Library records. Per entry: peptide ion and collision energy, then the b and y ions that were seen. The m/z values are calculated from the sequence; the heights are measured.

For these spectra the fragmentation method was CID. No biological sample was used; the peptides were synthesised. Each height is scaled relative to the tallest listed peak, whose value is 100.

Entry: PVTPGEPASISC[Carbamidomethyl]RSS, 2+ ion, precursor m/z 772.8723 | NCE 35
298.176	21	b3
349.183	1	y3
452.250	2	b5
482.729	4	y9^2
509.214	3	y4
581.293	21	b6
596.246	21	y5
624.288	71	y12^2
674.812	83	y13^2
676.835	3	b13^2
709.330	6	y6
720.351	6	b14^2
749.383	5	b8
796.362	9	y7
836.415	1	b9
867.399	2	y8
949.499	6	b10
964.452	91	y9
1036.531	1	b11
1093.494	4	y10
1150.516	7	y11
1247.568	100	y12
1348.616	16	y13

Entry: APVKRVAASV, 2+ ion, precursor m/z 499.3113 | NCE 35
169.097	11	b2
205.118	8	y2
268.166	6	b3
276.155	3	y3
326.219	10	b6^2
361.737	29	b7^2
365.732	4	y7^2
396.261	7	b4
397.256	33	b8^2
415.266	11	y8^2
440.772	45	b9^2
446.261	3	y5
463.793	100	y9^2
552.362	6	b5
602.362	19	y6
651.430	8	b6
722.467	16	b7
730.457	32	y7
793.504	13	b8
829.525	22	y8
880.536	2	b9
926.578	2	y9

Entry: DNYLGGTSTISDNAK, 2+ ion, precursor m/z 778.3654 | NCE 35
230.077	7	b2
332.193	4	y3
374.695	2	y7^2
393.140	36	b3
447.220	7	y4
506.225	17	b4
534.252	39	y5
563.246	7	b5
582.299	3	y12^2
620.267	2	b6
647.336	13	y6
663.830	21	y13^2
721.315	8	b7
748.384	15	y7
808.347	1	b8
835.416	31	y8
909.395	2	b9
936.463	13	y9
993.485	27	y10
1022.479	6	b10
1050.506	100	y11
1109.511	3	b11
1163.590	29	y12
1224.538	2	b12
1326.654	2	y13
1409.618	2	b14

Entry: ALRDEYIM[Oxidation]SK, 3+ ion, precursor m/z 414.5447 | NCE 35
185.128	8	b2
191.094	2	y3^2
228.632	6	b4^2
234.145	6	y2
247.636	19	y4^2
293.153	12	b5^2
329.167	18	y5^2
341.230	4	b3
374.685	43	b6^2
381.180	61	y3
393.689	8	y6^2
431.227	7	b7^2
456.257	9	b4
494.264	100	y4
504.745	3	b8^2
529.253	81	y8^2
548.261	1	b9^2
585.299	37	b5
657.328	20	y5
748.362	27	b6
786.370	2	y6

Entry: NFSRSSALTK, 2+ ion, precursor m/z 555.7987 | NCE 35
248.160	24	y2
262.119	4	b2
361.245	7	y3
375.680	2	b7^2
425.243	9	y8^2
432.282	9	y4
482.746	9	b9^2
498.777	15	y9^2
505.252	9	b4
519.314	6	y5
592.284	4	b5
606.346	7	y6
679.316	6	b6
750.353	28	b7
762.447	4	y7
849.479	17	y8
863.437	100	b8
964.485	57	b9

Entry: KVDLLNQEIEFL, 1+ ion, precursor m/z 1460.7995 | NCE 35
569.366	5	b5
683.409	5	b6
811.467	9	b7
892.441	2	y7
940.510	24	b8
1053.594	48	b9
1118.609	3	y9
1182.636	69	b10
1329.705	100	b11

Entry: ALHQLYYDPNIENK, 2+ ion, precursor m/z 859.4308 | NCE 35
261.156	2	y2
322.187	6	b3
390.198	5	y3
415.206	1	y7^2
450.246	14	b4
503.282	2	y4
563.330	25	b5
617.325	2	y5
664.835	2	b11^2
698.841	4	y11^2
714.378	100	y6
726.393	32	b6
767.370	63	y12^2
786.378	2	b13^2
823.912	2	y13^2
829.405	27	y7
889.457	25	b7
992.468	37	y8
1004.484	80	b8
1155.532	59	y9
1215.579	4	b10
1268.616	38	y10
1328.663	17	b11
1396.674	17	y11
1457.706	11	b12
1571.749	2	b13

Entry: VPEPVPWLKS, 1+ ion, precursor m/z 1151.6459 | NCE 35
347.229	2	y3
423.224	8	b4
522.292	10	b5
533.308	1	y4
630.361	100	y5
729.429	1	y6
805.424	14	b7
826.482	68	y7
918.508	54	b8
955.525	10	y8
1046.603	74	b9
1052.578	13	y9

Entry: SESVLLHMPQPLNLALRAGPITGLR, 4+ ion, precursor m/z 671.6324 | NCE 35
217.082	3	b2
521.323	17	y15^3
527.330	3	y10^2
561.784	6	b10^2
562.849	9	y11^2
564.009	1	y16^3
596.360	9	y17^3
610.311	2	b11^2
619.391	4	y12^2
634.021	1	b17^3
640.040	5	y18^3
656.409	1	y6
657.700	4	b18^3
676.412	2	y13^2
685.726	5	y19^3
723.421	4	y20^3
723.874	14	b13^2
732.954	1	y14^2
761.116	17	y21^3
766.409	2	b7
780.416	2	b14^2
781.480	43	y15^2
784.468	1	y8
794.138	12	y22^3
815.935	1	b15^2
823.149	100	y23^3
845.510	1	y16^2
894.036	9	y17^2
897.450	3	b8
959.556	2	y18^2
1122.561	3	b10

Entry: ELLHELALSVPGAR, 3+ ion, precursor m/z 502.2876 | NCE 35
200.619	9	y4^2
293.669	1	y6^2
303.178	2	y3
350.211	3	y7^2
400.230	100	y4
403.724	2	b7^2
460.266	15	b8^2
493.277	6	b4
553.316	41	b10^2
586.331	11	y6
630.353	1	b12^2
699.415	2	y7
806.441	3	b7
919.525	2	b8
1006.557	2	b9
1105.625	1	b10

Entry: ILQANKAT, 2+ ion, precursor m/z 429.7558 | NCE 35
191.103	3	y2
217.124	2	y4^2
227.175	50	b2
316.672	32	y6^2
319.198	2	y3
334.708	4	b6^2
355.234	30	b3
370.227	35	b7^2
373.214	10	y7^2
504.278	46	y5
540.314	2	b5
632.336	100	y6
668.409	8	b6
739.446	54	b7
745.420	6	y7

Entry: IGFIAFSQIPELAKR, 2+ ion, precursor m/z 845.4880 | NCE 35
303.214	3	y2
318.181	10	b3
374.251	4	y3
413.761	3	y7^2
431.265	14	b4
487.335	8	y4
502.302	14	b5
521.306	3	y9^2
594.840	7	y10^2
616.378	17	y5
630.359	12	y11^2
649.371	10	b6
686.901	15	y12^2
713.430	100	y6
736.403	11	b7
758.432	10	b14^2
760.435	22	y13^2
788.946	28	y14^2
826.515	46	y7
864.461	8	b8
954.573	25	y8
977.545	21	b9
1041.605	50	y9
1074.598	7	b10
1188.674	42	y10
1203.641	4	b11
1259.711	35	y11
1316.725	3	b12
1387.762	3	b13
1515.857	6	b14

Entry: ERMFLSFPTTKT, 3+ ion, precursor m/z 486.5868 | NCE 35
248.160	1	y2
274.158	66	y5^2
282.634	1	b4^2
286.151	1	b2
339.176	16	b5^2
347.692	22	y6^2
349.208	3	y3
382.692	15	b6^2
391.208	17	y7^2
417.191	1	b3
447.750	34	y8^2
450.256	15	y4
456.226	67	b7^2
504.752	6	b8^2
547.309	100	y5
555.276	3	b9^2
564.260	4	b4
605.800	5	b10^2
669.847	86	b11^2
677.344	11	b5
694.377	7	y6
764.376	17	b6
781.409	18	y7
894.493	2	y8
911.444	34	b7

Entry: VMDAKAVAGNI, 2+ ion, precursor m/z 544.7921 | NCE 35
231.116	18	b2
246.145	7	y2
303.166	17	y3
336.706	1	y7^2
346.143	10	b3
358.194	3	b7^2
372.224	2	y8^2
374.203	45	y4
393.713	2	b8^2
417.180	11	b4
422.223	5	b9^2
429.738	8	y9^2
473.272	12	y5
479.245	48	b10^2
495.258	19	y10^2
616.312	11	b6
672.404	12	y7
715.381	85	b7
743.441	19	y8
786.418	44	b8
843.439	15	b9
858.468	100	y9
957.482	18	b10
989.508	4	y10